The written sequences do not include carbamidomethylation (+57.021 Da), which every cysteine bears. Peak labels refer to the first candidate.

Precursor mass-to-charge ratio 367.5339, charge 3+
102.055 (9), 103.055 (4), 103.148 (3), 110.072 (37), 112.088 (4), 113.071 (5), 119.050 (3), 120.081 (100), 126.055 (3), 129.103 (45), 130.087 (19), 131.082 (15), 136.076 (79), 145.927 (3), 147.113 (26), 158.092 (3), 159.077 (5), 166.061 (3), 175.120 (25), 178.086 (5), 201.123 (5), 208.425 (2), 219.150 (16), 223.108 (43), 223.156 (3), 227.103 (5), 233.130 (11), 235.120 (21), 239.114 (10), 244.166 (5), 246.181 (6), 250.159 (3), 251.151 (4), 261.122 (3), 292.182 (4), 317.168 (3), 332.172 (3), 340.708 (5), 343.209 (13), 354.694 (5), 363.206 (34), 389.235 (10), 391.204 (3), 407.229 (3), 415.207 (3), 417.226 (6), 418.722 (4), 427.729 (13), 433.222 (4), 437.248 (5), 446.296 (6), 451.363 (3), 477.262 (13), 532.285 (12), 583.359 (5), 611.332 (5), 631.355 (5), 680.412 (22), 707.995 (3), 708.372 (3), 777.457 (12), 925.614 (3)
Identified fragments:
* 175.120 = y1 +R
* 343.209 = y3 +PA
* 250.159 = y4²⁺ +R
* 363.206 = y6²⁺ +PE
* 427.729 = y7²⁺ +E
* 477.262 = y8²⁺ +V
* 158.092 = y1-NH3
* 611.332 = y5-NH3
* 354.694 = y6-NH3²⁺
* 418.722 = y7-H2O²⁺
* 219.150 = a2
* 102.055 = immonium E
* 112.088 = immonium R-NH3
* 120.081 = immonium F
Hits:
  FVEPERPAR | confident, 99%
Mods: none | Elemental formula: C49H77N15O14 | Mass error: +2.2 ppm | Explained intensity: 33% | Bonds covered: 6 of 8 | Protein's organism: Neurospora crassa | Observed mass: 1099.580 Da

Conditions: Sample: Neurospora crassa. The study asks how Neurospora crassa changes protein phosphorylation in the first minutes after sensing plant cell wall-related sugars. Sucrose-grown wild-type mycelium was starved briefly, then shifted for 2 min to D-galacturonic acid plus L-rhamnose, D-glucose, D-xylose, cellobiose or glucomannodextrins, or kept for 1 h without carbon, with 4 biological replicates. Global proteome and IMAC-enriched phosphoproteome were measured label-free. Experimental condition: strain: FGSC 2489; genotype: wild type; medium: Vogel's salts, pre-grown on 2% sucrose; treatment: D-xylose; dose: 2 mM; time: 2 minute. Enzyme: trypsin. The measurements were made on Q Exactive.